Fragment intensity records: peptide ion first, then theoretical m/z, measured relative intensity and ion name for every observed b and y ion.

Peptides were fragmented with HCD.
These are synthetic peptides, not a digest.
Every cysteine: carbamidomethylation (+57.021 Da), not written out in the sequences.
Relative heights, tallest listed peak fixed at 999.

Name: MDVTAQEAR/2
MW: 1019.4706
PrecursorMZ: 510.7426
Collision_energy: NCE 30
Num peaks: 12
175.119 60 y1
246.156 130 y2
247.075 739 b2
346.143 120 b3
375.199 60 y3
387.709 20 y7^2+
447.191 40 b4
503.257 220 y4
574.294 519 y5
675.342 999 y6
774.410 490 y7
889.437 460 y8

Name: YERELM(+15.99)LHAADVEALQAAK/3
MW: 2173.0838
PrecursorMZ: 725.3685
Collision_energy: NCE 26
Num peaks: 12
544.763 999 b8^2+
580.282 999 b9^2+
612.323 333 y12^2+
615.800 666 b10^2+
673.314 666 b11^2+
722.848 333 b12^2+
787.369 333 b13^2+
822.888 999 b14^2+
879.430 333 b15^2+
944.505 333 y9
1015.542 666 y10
1086.579 666 y11

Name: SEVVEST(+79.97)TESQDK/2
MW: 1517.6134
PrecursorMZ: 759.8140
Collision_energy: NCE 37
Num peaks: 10
147.113 50 y1
217.082 999 b2
262.140 70 y2
316.150 529 b3
390.198 70 y3
415.219 110 b4
477.230 280 y4
606.273 100 y5
707.321 190 y6
1203.478 110 y10

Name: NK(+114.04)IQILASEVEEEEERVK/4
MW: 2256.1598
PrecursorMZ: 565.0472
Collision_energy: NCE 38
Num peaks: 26
147.113 220 y1
235.640 40 b3^2+
246.181 90 y2
299.669 70 b4^2+
357.188 490 b2
402.282 210 y3
459.730 30 y7^2+
470.272 470 b3
524.251 190 y8^2+
531.325 300 y4
573.786 320 y9^2+
598.331 679 b4
638.307 160 y10^2+
660.367 380 y5
681.823 490 y11^2+
711.415 709 b5
717.341 500 y12^2+
773.883 190 y13^2+
789.410 509 y6
824.499 30 b6
918.453 779 y7
1047.495 999 y8
1146.564 450 y9
1275.606 130 y10
1362.638 100 y11
1433.675 70 y12

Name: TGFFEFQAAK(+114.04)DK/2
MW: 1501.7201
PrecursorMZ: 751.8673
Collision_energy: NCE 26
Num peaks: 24
147.113 110 y1
159.076 70 b2
262.140 190 y2
306.145 559 b3
453.213 130 b4
461.243 40 y7^2+
504.278 230 y3
575.315 320 y4
582.256 260 b5
599.299 240 y9^2+
646.352 500 y5
672.833 210 y10^2+
701.344 130 y11^2+
729.324 130 b6
774.410 529 y6
857.383 80 b7
921.479 999 y7
928.420 90 b8
999.457 50 b9
1050.521 749 y8
1197.590 569 y9
1241.595 90 b10
1344.658 50 y10
1356.622 50 b11

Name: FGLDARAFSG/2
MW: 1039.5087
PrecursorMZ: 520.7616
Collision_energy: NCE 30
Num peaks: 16
163.071 270 y2
205.097 500 b2
310.140 50 y3
318.181 80 b3
366.195 30 b7^2+
418.717 70 y8^2+
433.208 80 b4
483.246 10 b9^2+
537.278 90 y5
608.315 559 y6
660.346 50 b6
723.342 999 y7
731.383 140 b7
836.426 420 y8
878.452 230 b8
893.448 959 y9

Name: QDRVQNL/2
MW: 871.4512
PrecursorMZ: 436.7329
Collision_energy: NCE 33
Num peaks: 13
132.102 435 y1
244.093 129 b2
246.145 226 y2
250.135 32 b4^2+
314.164 145 b5^2+
371.186 370 b6^2+
374.203 16 y3
400.194 322 b3
499.262 967 b4
627.321 999 b5
629.373 193 y5
741.364 660 b6
744.400 306 y6

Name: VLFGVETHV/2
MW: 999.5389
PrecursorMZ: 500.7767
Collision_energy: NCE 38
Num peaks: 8
213.160 380 b2
255.145 999 y2
356.193 410 y3
485.235 170 y4
584.304 100 y5
641.325 380 y6
788.394 290 y7
901.478 30 y8

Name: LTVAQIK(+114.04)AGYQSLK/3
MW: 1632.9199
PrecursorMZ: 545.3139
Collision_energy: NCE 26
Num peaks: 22
147.113 50 y1
215.139 370 b2
260.197 20 y2
347.229 70 y3
383.708 10 y7^2+
385.245 40 b4
434.766 20 b7^2+
475.287 50 y4
504.777 230 y8^2+
513.303 110 b5
561.319 210 y9^2+
625.349 140 y10^2+
626.387 90 b6
638.351 80 y5
660.867 509 y11^2+
695.372 420 y6
710.401 999 y12^2+
760.925 509 y13^2+
766.409 639 y7
1008.547 200 y8
1121.631 100 y9
1249.690 10 y10

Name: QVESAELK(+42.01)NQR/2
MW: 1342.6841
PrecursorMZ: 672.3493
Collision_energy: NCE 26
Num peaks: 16
175.119 80 y1
228.134 290 b2
303.178 70 y2
350.709 10 y5^2+
357.177 100 b3
417.220 380 y3
444.209 20 b4
494.265 50 y8^2+
515.246 10 b5
587.326 420 y4
700.410 519 y5
829.453 619 y6
900.490 380 y7
987.522 629 y8
1116.564 999 y9
1215.633 100 y10

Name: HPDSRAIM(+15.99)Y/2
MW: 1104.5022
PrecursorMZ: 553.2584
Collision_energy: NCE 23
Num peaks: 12
182.081 20 y1
235.119 340 b2
329.117 60 y2
350.146 50 b3
389.204 20 b7^2+
462.721 170 b8^2+
484.729 999 y8^2+
593.279 20 b5
756.371 130 y6
777.400 40 b7
871.398 360 y7
968.451 969 y8

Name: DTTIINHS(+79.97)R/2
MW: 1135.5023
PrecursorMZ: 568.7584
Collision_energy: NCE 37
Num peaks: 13
175.119 579 y1
217.082 889 b2
297.113 70 y4^2+
318.130 999 b3
342.117 120 y2
353.655 110 y5^2+
410.197 100 y6^2+
431.214 380 b4
544.298 50 b5
593.219 420 y4
706.303 659 y5
819.387 180 y6
920.435 120 y7

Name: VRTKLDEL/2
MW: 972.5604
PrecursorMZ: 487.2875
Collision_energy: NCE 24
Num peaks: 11
132.102 100 y1
256.177 70 b2
261.145 110 y2
357.224 260 b3
376.171 70 y3
421.740 999 b7^2+
485.319 120 b4
489.255 50 y4
598.404 200 b5
713.430 450 b6
842.473 100 b7